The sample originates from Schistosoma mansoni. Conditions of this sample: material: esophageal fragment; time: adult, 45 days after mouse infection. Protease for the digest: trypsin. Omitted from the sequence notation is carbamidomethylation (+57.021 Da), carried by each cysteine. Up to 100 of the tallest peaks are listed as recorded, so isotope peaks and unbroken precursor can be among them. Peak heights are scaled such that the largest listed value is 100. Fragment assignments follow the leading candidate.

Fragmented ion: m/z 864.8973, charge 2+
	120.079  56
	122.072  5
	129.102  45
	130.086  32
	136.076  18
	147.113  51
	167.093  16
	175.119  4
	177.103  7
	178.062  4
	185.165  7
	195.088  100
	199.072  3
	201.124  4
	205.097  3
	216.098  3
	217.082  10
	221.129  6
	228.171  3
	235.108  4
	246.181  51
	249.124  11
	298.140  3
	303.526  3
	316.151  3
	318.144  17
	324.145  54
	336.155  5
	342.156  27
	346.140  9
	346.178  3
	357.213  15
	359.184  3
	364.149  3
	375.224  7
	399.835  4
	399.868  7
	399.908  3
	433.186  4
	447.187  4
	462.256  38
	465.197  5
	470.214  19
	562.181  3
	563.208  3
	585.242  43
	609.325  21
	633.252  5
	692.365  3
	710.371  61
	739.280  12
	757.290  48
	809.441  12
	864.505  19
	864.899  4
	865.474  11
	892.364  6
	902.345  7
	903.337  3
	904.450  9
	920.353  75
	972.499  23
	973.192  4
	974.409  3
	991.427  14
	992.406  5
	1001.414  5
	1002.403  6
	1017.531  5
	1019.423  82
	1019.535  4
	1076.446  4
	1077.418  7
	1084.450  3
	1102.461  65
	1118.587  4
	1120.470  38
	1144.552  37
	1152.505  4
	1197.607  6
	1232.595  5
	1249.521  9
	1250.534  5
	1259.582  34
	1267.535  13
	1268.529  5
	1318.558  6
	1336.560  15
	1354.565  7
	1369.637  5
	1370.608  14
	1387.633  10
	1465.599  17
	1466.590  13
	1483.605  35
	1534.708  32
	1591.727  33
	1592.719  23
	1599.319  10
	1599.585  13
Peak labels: 147.113 = y1 +K; 246.181 = y2 +V; 375.224 = y3 +E; 462.256 = y4 +S; 609.325 = y5 +F; 710.371 = y6 +T; 809.441 = y7 +V; 972.499 = y8 +Y; 1144.552 = y10 +GD; 1259.582 = y11 +D; 1387.633 = y12 +Q; 1534.708 = y13 +F; 1591.727 = y14 +G; 195.088 = b2 +HG; 342.156 = b3 +F; 470.214 = b4 +Q; 585.242 = b5 +D; 757.290 = b7 +GD; 920.353 = b8 +Y; 1019.423 = b9 +V; 1120.470 = b10 +T; 1267.535 = b11 +F; 1354.565 = b12 +S; 1483.605 = b13 +E; 129.102 = y1-H2O; 130.086 = y1-NH3; 228.171 = y2-H2O; 357.213 = y3-H2O; 692.365 = y6-H2O; 1369.637 = y12-H2O; 1370.608 = y12-NH3; 324.145 = b3-H2O; 739.280 = b7-H2O; 902.345 = b8-H2O; 1001.414 = b9-H2O; 1002.403 = b9-NH3; 1102.461 = b10-H2O; 1249.521 = b11-H2O; 1336.560 = b12-H2O; 1465.599 = b13-H2O; 167.093 = a2; 892.364 = a8; 991.427 = a9; 864.899 = prec(2+); 177.103 = internal GF-CO; 199.072 = internal SE-H2O; 201.124 = internal VT; 205.097 = internal GF; 217.082 = internal SE; 221.129 = internal TF-CO; 235.108 = internal FS; 249.124 = internal TF; 298.140 = internal SEV-H2O; 316.151 = internal SEV; 318.144 = internal TFS-H2O; 336.155 = internal TFS; 346.140 = internal FSE-H2O; 364.149 = internal FSE; 465.197 = internal TFSE; 120.079 = immonium F; 136.076 = immonium Y; 1250.534 = b11-H2O M+1; 1268.529 = b11 M+1; 1466.590 = b13-H2O M+1; 1592.719 = y14 M+1
Putative peptide: HGFQDGDYVTFSEVK
Conf.: 99%
Could also be: -
Modified residues: none; Error: +0.5 ppm; Intensity explained: 88%; Bond coverage: 13 of 14; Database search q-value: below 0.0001; Protein match: E1 ubiquitin-activating enzyme (A0A3Q0KRK3); Protein's organism: Schistosoma mansoni; Residues the ladder does not order: G6-D7